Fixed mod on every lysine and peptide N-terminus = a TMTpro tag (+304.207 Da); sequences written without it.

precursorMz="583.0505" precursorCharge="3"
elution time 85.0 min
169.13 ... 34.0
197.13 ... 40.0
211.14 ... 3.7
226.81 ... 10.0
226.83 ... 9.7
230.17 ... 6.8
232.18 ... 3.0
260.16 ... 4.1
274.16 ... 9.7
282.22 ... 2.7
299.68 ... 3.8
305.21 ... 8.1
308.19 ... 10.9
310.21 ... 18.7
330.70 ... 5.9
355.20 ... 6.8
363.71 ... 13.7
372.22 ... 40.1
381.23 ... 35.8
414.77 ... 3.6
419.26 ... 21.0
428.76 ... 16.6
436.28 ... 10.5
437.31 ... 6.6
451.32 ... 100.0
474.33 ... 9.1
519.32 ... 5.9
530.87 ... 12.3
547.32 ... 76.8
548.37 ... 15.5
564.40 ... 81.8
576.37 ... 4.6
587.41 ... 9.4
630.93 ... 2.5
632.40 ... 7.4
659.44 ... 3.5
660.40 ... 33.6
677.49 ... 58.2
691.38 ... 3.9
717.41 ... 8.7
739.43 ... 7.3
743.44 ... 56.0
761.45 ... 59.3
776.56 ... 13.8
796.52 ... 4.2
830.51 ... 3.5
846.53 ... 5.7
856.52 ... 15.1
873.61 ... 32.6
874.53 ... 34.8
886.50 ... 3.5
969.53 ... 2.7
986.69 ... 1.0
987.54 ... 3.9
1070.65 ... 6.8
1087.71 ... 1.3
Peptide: NQITLPVILK
Est. probability: 99%
Formula: C69[13C]14H145N15[15N]4O20
Calculated monoisotopic mass: 1746.1264 Da
Bonds covered: 9 of 9
Residues whose order the peaks leave open: none
Labelled peaks: 169.13 internal-PV-CO; 197.13 internal-PV; 211.14 internal-LP; 305.21 whole tag; 310.21 internal-LPV; 419.26 b1; 437.31 y5++; 451.32 y1; 519.32 a2; 547.32 b2; 564.40 y2; 632.40 a3; 660.40 b3; 677.49 y3; 743.44 b4-H2O; 761.45 b4; 776.56 y4; 846.53 a5; 856.52 b5-H2O; 873.61 y5; 874.53 b5; 986.69 y6; 1070.65 b7

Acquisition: Cleavage enzyme: trypsin. Spectra were acquired on Orbitrap Fusion Lumos.